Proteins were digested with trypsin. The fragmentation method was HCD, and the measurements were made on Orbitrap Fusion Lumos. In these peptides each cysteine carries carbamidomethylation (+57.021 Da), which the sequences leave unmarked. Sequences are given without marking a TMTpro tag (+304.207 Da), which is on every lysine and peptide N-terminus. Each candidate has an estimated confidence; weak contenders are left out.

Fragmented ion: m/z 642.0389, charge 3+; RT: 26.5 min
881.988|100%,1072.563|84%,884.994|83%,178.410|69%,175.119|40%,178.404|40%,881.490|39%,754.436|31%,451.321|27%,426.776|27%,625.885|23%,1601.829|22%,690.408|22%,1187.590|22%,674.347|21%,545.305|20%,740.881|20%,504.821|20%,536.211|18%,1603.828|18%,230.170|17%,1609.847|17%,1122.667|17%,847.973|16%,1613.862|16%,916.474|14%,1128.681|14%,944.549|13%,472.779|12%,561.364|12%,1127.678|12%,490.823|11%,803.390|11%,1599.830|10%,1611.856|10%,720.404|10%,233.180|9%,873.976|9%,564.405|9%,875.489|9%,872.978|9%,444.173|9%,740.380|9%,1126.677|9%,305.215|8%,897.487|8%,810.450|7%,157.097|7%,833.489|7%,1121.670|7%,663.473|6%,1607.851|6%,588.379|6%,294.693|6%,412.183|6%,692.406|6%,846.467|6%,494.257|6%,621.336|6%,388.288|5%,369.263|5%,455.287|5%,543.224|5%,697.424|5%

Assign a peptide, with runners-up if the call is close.
KDGVLEEQIER
P(correct): 99%

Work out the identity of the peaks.
175.119 [y1]; 305.215 [tag ion]; 369.263 [b1^2]; 426.776 [b2^2]; 455.287 [b3^2]; 504.821 [b4^2]; 545.305 [y4]; 561.364 [b5^2]; 625.885 [b6^2]; 674.347 [y5]; 690.408 [b7^2]; 754.436 [b8^2]; 803.390 [y6]; 916.474 [y7]; 1072.563 [y9]; 1187.590 [y10]

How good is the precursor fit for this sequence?
The theoretical m/z is 642.0380, which gives an error of +1.4 ppm.

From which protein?
Nuclear cap-binding protein subunit 1 (NCBP1, Q09161), residues 684 to 694.

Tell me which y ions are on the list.
y1, y4, y5, y6, y7, y9 and y10.